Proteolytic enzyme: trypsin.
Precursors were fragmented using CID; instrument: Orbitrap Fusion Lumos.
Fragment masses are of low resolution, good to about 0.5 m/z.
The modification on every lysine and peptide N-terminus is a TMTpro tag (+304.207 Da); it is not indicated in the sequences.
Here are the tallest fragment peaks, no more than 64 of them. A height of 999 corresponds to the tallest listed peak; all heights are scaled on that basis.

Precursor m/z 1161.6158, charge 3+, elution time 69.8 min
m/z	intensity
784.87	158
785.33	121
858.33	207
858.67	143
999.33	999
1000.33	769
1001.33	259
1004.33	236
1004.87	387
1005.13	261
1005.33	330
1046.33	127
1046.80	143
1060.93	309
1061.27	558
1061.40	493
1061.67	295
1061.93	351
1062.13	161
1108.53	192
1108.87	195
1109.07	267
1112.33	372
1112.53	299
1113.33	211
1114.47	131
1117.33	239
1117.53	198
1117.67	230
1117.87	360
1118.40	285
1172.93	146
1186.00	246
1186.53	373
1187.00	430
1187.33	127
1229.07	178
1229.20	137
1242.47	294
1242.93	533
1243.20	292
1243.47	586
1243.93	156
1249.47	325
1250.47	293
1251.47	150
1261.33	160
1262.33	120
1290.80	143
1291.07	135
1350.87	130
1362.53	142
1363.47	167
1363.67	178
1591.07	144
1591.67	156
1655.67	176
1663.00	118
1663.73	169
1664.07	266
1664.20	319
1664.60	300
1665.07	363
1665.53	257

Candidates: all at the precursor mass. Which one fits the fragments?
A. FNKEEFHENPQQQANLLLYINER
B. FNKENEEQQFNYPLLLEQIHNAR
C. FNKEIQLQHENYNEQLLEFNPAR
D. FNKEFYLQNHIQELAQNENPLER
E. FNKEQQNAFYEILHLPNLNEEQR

Answer: E
The counts of b and y ions that match are 3 for A, 1 for B, 3 for C, 4 for D and 15 for E.

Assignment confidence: 99%
Peak identities:
999.33 y(8)
1112.33 y(9)
1249.47 y(10)
1362.53 y(11)
1243.47 y(20)(2+)
784.87 b(8)(2+)
858.33 b(9)(2+)
1004.87 b(11)(2+)
1061.27 b(12)(2+)
1117.87 b(13)(2+)
1186.53 b(14)(2+)
1242.47 b(15)(2+)
1291.07 b(16)(2+)
1591.07 b(21)(2+)
1108.53 b(13)-H2O(2+)
1000.33 y(8) isotope
1250.47 y(10) isotope